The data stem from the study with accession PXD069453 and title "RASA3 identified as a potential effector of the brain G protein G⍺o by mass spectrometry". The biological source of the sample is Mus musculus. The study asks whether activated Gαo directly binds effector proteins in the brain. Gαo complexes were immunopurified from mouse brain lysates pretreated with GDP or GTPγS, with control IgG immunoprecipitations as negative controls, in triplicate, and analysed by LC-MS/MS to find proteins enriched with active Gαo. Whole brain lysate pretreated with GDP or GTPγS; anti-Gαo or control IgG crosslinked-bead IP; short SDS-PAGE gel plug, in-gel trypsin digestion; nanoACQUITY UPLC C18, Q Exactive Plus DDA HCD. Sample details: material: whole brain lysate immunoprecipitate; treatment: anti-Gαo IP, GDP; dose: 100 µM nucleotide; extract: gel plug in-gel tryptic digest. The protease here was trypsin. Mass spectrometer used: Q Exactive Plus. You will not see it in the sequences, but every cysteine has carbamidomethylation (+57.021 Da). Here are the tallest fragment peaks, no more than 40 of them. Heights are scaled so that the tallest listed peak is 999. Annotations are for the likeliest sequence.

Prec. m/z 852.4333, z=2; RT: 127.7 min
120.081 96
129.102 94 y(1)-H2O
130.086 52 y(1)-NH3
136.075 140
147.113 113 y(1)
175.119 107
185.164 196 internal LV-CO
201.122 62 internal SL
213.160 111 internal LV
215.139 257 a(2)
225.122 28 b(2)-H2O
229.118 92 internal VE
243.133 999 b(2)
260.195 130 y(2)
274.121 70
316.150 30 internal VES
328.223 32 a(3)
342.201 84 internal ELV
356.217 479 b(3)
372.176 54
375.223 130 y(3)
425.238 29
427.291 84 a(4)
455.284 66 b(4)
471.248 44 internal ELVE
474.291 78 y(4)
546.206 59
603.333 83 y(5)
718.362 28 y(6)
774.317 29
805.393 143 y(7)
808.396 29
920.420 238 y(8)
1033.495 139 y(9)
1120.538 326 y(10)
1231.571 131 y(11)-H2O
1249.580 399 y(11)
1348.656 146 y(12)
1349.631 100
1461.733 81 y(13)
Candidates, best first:
#1 LELVESLDSDEVDLK (0.99)
Modifications: none | Chemical formula: C73H122N16O30 | Precursor mass error: +0.5 ppm | Intensity explained: 87% | Backbone bonds with an ion: 13 of 14 | Protein match: Neuron navigator 1 (Nav1, Q8CH77) | Residues: 375-389 | Precursor neutral mass: 1702.852 Da | Stretches of unproven order: L1-E2